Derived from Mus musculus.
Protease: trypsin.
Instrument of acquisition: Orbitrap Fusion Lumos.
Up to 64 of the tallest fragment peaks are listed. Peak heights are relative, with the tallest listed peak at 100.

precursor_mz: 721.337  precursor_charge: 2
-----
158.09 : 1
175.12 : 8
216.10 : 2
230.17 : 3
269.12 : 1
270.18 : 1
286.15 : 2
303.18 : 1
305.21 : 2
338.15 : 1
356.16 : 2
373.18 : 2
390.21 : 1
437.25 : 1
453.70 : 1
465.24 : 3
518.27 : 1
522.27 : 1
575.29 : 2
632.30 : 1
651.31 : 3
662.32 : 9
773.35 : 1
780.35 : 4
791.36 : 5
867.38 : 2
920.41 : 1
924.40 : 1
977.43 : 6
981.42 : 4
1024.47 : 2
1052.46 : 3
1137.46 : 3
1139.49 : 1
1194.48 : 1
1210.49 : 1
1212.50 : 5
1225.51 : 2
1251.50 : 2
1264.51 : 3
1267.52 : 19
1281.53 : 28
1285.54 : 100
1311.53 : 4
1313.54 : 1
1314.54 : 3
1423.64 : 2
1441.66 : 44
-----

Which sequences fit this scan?
[TMTpro]-C[Carbamidomethyl]GEESGGASQR (0.99)

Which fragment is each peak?
1441.66 = prec | 662.32 = y7 | 175.12 = y1 | 977.43 = y10 | 791.36 = y8 | 780.35 = b4 | 981.42 = b7 | 651.31 = b3 | 465.24 = b1 | 1052.46 = b8 | 575.29 = y6 | 216.10 = internal GAS | 305.21 = tag ion | 286.15 = y2-NH3 | 373.18 = y3-NH3 | 867.38 = b5 | 1024.47 = a8 | 1139.49 = b9 | 924.40 = b6 | 437.25 = a1 | 158.09 = y1-NH3 | 522.27 = b2 | 920.41 = y9 | 303.18 = y2 | 773.35 = y8-H2O | 390.21 = y3 | 518.27 = y5

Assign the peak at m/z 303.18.
At m/z 303.18 the ion is y2, which denotes the last 2 residues (QR), charge 1+.

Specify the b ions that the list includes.
b1, b2, b3, b4, b5, b6, b7, b8 and b9.